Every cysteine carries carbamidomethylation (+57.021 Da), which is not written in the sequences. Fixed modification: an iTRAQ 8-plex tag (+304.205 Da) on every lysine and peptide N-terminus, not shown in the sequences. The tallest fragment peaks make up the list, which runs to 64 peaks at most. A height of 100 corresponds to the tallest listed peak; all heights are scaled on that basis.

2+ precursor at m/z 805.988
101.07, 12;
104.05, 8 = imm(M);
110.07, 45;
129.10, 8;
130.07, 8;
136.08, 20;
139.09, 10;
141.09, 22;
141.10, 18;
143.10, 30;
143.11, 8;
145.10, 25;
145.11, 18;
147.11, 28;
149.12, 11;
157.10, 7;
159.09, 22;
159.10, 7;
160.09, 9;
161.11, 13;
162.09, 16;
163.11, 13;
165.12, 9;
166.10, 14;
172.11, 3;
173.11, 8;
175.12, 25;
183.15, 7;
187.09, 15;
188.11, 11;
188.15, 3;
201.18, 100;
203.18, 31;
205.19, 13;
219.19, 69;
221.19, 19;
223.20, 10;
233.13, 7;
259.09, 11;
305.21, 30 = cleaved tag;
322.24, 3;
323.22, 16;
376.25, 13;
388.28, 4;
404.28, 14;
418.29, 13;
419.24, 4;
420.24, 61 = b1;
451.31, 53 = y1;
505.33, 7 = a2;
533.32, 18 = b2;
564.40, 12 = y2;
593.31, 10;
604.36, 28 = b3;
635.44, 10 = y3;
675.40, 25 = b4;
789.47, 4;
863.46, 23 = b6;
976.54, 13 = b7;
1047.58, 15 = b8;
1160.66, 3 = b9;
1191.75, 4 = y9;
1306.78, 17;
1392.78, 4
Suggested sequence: DLAAMGIALK
How sure: 99%
Close rivals: none
Modifications: only the fixed ones; Elemental formula: C58[13C]14H127N17[15N]2O19S; Share of listed intensity explained: 28%; Cleavages seen: 8 of 9; From protein: HMG box domain-containing protein (PCOR1329_LOCUS71191, A0ABN9WWG5); Protein positions: 833-842; Precursor neutral mass: 1609.961 Da; Order taken from the database: M5-G6

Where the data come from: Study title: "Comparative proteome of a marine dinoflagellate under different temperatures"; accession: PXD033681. Origin (species): Prorocentrum donghaiense. The sample: material: cells; medium: K medium in filtered seawater (30 psu); itraq mix: 19, 22, 25 and 28 °C, two biological replicates each. The digest was prepared with trypsin. Acquired on Q Exactive with HCD.